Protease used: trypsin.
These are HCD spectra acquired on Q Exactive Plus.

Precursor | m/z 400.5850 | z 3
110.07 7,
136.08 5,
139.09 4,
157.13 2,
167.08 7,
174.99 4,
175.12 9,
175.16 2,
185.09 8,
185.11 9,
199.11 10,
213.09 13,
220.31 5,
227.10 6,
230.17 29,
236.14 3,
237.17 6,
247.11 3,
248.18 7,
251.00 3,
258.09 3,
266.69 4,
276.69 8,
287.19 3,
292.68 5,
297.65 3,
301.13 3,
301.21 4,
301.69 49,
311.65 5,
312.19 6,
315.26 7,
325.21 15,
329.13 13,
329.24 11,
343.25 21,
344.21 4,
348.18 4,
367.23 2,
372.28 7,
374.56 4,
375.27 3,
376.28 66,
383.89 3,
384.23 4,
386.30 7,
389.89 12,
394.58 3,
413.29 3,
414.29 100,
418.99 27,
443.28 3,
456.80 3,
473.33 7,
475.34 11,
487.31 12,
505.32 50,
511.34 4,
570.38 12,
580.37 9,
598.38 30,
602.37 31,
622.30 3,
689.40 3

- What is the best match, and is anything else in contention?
  1. [TMT6plex]-LAPSPEK[TMT6plex], probability 99%

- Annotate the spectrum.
  y1 (376.28), y2 (505.32), y3 (602.37), y3++ (301.69), y4 (689.40), b1 (343.25), b2 (414.29), b3 (511.34), b4 (598.38), y2-H2O (487.31), y3-H2O++ (292.68), b4-H2O (580.37), a1 (315.26), a2 (386.30), a4 (570.38), precursor-H2O+++ (394.58), int(PS-H2O) (167.08), int(PS) (185.09), int(PE-CO) (199.11), int(PE) (227.10), intact tag (230.17)

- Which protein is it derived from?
  Aspartyl/glutamyl-tRNA(Asn/Gln) amidotransferase subunit C (gatC, A0A6P1ZC32), residues 22 to 28.

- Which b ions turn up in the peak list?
  b1, b2, b3 and b4.

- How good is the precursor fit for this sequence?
  The calculated m/z comes out at 400.5848, for an error of +0.4 ppm.